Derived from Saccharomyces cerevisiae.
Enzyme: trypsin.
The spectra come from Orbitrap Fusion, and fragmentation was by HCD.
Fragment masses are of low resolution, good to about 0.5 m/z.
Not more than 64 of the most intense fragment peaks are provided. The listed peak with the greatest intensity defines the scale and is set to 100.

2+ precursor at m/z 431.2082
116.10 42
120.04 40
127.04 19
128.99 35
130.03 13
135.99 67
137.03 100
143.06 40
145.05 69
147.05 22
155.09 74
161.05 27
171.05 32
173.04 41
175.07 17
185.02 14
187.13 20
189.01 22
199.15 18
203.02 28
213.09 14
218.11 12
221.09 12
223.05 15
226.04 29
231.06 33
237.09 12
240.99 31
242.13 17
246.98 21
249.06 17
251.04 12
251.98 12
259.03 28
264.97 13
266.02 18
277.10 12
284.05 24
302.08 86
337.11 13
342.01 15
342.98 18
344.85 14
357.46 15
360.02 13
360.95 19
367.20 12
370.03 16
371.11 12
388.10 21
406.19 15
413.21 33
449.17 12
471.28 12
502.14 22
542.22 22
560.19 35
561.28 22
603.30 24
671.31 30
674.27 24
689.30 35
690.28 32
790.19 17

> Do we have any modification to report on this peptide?
Yes. Modification entry: a heavy SILAC label on K7.

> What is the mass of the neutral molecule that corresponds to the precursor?
It is 860.402 Da, since (m/z − 1.00728) × 2 gives that value.

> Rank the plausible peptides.
ATEEEFK[Label:13C(6)15N(2)]
Confidence: confident

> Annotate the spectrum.
y1-H2O 137.03, b3 or y2 302.08, y1 155.09, a2 145.05, b2 173.04, F immonium 120.04, y5 689.30, y4 560.19, y3-H2O or b4-H2O 413.21, y5-H2O 671.31, b3-H2O 284.05, y4-H2O or b5-H2O 542.22, y6 790.19

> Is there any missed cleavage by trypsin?
None.

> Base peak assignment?
m/z 137.03 is labelled y1-H2O, which refers to the last residue (K), charge 1+ after loss of water.